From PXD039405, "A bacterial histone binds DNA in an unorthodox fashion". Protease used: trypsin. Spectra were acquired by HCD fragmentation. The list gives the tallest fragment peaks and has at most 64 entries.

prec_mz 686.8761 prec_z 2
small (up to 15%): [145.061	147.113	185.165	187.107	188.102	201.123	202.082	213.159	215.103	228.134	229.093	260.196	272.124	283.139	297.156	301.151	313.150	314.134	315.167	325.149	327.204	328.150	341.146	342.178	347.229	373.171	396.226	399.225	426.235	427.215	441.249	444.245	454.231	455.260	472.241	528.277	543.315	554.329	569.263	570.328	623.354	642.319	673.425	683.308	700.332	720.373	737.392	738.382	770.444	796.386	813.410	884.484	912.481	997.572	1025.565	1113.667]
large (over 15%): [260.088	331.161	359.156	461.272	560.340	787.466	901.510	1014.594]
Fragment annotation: y1 +K 147.11, y2 +I 260.20, y3 +S 347.23, y4 +N 461.27, y5 +V 560.34, y6 +I 673.43, y7 +N 787.47, y8 +N 901.51, y9 +L 1014.59, y10 +V 1113.67, b2 +SG 145.06, b3 +D 260.09, b4 +V 359.16, b5 +L 472.24, b7 +NN 700.33, b8 +I 813.41, b9 +V 912.48, y4-NH3 444.25, y5-NH3 543.32, y7-NH3 770.44, y8-NH3 884.48, y9-NH3 997.57, b4-H2O 341.15, b5-H2O 454.23, b8-NH3 796.39, a4 331.16, int VL-CO 185.17, int DV-CO 187.11, int SI 201.12, int NS 202.08, int VL 213.16, int DV 215.10, int LN 228.13, int NN 229.09, int GDV 272.12, int VNS-H2O 283.14, int NSI-H2O 297.16, int VNS 301.15, int NSI 315.17, int VLN 327.20, int LNN 342.18, int VLNN 441.25, int LNNI 455.26
Peptide candidates:
#1 SGDVLNNIVNSIK 0.99
PTMs: none | Formula: C58H101N17O21 | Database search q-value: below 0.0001 | Organism: Bdellovibrio bacteriovorus | Precursor neutral mass: 1371.738 Da